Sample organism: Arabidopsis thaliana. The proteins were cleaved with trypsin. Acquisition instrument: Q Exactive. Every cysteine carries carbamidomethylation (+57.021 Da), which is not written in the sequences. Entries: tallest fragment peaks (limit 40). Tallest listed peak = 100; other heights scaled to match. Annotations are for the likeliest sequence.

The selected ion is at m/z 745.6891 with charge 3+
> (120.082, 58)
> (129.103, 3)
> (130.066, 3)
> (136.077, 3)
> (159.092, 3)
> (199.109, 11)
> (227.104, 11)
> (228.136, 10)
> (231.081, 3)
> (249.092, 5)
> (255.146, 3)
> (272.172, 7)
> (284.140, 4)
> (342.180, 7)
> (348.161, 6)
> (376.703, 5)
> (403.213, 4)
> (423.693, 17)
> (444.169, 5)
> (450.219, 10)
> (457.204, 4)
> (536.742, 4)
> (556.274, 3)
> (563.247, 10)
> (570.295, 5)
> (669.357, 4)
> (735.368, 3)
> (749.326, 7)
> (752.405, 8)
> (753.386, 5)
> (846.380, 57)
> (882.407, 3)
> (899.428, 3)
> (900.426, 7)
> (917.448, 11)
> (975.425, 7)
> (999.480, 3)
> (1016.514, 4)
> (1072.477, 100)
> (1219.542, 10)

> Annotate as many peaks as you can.
- 272.17: y2 +PR
- 403.21: y3 +M
- 563.25: y4 +C
- 749.33: y5 +W
- 846.38: y6 +P
- 423.69: y6 2+
- 975.43: y7 +E
- 1072.48: y8 +P
- 536.74: y8 2+
- 1219.54: y9 +F
- 228.14: b2 +IN
- 342.18: b3 +N
- 570.30: b5 +LD
- 669.36: b6 +V
- 917.45: b8 +TM(+15.99)
- 1016.51: b9 +V
- 255.15: y2-NH3
- 752.41: b7-H2O
- 753.39: b7-NH3
- 899.43: b8-H2O
- 900.43: b8-NH3
- 999.48: b9-NH3
- 199.11: PE-CO internal
- 227.10: PE internal
- 231.08: TM(+15.99)-H2O internal
- 249.09: TM(+15.99) internal
- 284.14: PW internal
- 348.16: VTM(+15.99) internal
- 444.17: PWC internal
- 457.20: NNLD internal
- 120.08: imm F
- 159.09: imm W

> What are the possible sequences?
INNLDVTM(+15.99)VFPEPWCMPR
Confidence: 0.99
Also possible: none close

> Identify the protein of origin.
Monodehydroascorbate reductase 1, peroxisomal (MDAR1, Q9LFA3), residues 184 to 201; it is shared, with other genes numbering 1.

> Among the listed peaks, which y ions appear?
y2, y3, y4, y5, y6, y7, y8 and y9.